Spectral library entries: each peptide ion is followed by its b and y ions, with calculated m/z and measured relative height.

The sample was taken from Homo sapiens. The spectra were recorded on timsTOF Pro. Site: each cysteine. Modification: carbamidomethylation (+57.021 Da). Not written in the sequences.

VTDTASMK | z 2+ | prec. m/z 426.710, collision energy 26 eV
365.185 64.0 "y3"
436.222 86.9 "y4"
537.270 95.6 "y5"
652.297 100.0 "y6"
753.345 62.3 "y7"

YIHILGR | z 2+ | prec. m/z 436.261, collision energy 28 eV
345.224 39.7 "y3"
414.214 21.4 "b3"
458.309 100.0 "y4"
595.367 76.8 "y5"
640.382 9.6 "b5"
708.452 15.2 "y6"

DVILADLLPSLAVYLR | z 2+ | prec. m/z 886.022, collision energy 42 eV
328.187 50.6 "b3"
441.271 40.9 "b4"
451.266 59.1 "y3"
512.308 79.0 "b5"
627.335 88.1 "b6"
740.419 67.0 "b7"
853.503 27.8 "b8"
918.541 100.0 "y8"
1031.625 37.5 "y9"
1144.709 31.2 "y10"
1259.736 57.4 "y11"
1330.773 61.9 "y12"
1443.857 6.2 "y13"

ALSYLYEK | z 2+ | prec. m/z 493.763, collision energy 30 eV
276.155 57.3 "y2"
439.219 95.1 "y3"
552.303 79.7 "y4"
715.366 47.6 "y5"
802.398 100.0 "y6"
840.414 52.4 "b7"
915.482 48.2 "y7"

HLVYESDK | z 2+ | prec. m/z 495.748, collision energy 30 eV
251.150 100.0 "b2"
349.172 53.8 "y3"
350.219 41.9 "b3"
478.214 47.1 "y4"
513.282 32.4 "b4"
641.278 25.2 "y5"
642.325 43.8 "b5"
729.357 39.0 "b6"
740.346 66.7 "y6"
844.384 34.3 "b7"
853.430 51.0 "y7"

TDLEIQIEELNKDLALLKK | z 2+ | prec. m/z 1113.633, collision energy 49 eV
275.208 76.6 "y2"
388.292 83.0 "y3"
459.209 70.2 "b4"
501.376 81.9 "y4"
572.293 100.0 "b5"
572.413 60.6 "y5"
800.524 50.0 "y7"
942.478 69.1 "b8"
1071.521 67.0 "b9"
1413.831 79.8 "y12"
1526.915 56.4 "y13"

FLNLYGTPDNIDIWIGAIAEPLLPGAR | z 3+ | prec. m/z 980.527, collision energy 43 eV
375.203 35.7 "b3"
400.230 21.3 "y4"
488.287 18.7 "b4"
513.314 74.5 "y5"
582.840 31.1 "y12²⁺"
651.350 45.9 "b5"
708.372 28.5 "b6"
723.451 100.0 "y7"
732.422 57.0 "y14²⁺"
809.419 34.0 "b7"
852.494 27.7 "y8"
923.531 74.9 "y9"
1021.499 10.2 "b9"
1036.615 36.6 "y10"
1066.081 37.9 "y20²⁺"
1107.652 26.4 "y11"
1164.674 24.7 "y12"
1277.758 23.4 "y13"
1476.737 14.0 "b13"

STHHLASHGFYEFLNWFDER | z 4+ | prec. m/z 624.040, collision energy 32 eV
304.162 47.9 "y2"
419.188 31.4 "y3"
433.693 31.8 "y6²⁺"
436.212 95.0 "b8²⁺"
463.205 12.1 "b4"
464.723 29.3 "b9²⁺"
538.257 49.3 "b10²⁺"
566.257 100.0 "y4"
576.289 14.6 "b5"
619.789 18.9 "b11²⁺"
647.326 73.9 "b6"
684.310 46.4 "b12²⁺"
734.358 28.9 "b7"
752.336 30.7 "y5"
757.844 60.0 "b13²⁺"
814.386 43.6 "b14²⁺"
866.379 37.5 "y6"
871.408 3.6 "b15²⁺"
871.417 32.9 "b8"
880.397 22.1 "y13²⁺"
928.438 22.5 "b9"
979.463 26.8 "y7"
1075.507 21.4 "b10"
1238.570 19.6 "b11"
1367.613 22.5 "b12"